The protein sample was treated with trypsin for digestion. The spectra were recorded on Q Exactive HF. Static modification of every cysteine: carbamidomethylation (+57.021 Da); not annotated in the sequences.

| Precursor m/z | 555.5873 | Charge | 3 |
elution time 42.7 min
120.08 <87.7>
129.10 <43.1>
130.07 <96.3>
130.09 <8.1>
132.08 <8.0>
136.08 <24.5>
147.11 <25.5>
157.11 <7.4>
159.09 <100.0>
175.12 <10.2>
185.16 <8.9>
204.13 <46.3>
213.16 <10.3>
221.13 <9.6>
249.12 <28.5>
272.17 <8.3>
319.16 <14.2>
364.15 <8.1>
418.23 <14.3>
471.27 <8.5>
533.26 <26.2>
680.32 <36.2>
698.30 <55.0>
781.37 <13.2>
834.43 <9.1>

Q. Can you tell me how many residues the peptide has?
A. It contains 14 residues.

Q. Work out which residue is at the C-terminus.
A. K, that is, lysine.

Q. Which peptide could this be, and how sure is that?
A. RHMGTDWTFDVDGK, high

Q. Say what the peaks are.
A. 159.09 = immonium W | 120.08 = immonium F | 698.30 = b6 | 204.13 = y2 | 129.10 = y1-H2O | 680.32 = y6 | 249.12 = internal TF | 533.26 = y5 | 147.11 = y1 | 418.23 = y4 | 319.16 = y3 | 781.37 = y7 | 221.13 = internal TF-CO | 130.09 = y1-NH3 | 364.15 = internal TFD

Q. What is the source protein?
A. Chaperone protein DnaK (dnaK_2, A0A4Y4B644, Microbacterium maritypicum), residues 71 to 84.

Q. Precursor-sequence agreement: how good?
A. The m/z calculates to 555.5877, so the error is -0.7 ppm.

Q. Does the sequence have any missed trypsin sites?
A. Cleavage was missed after R1, for a total of 1.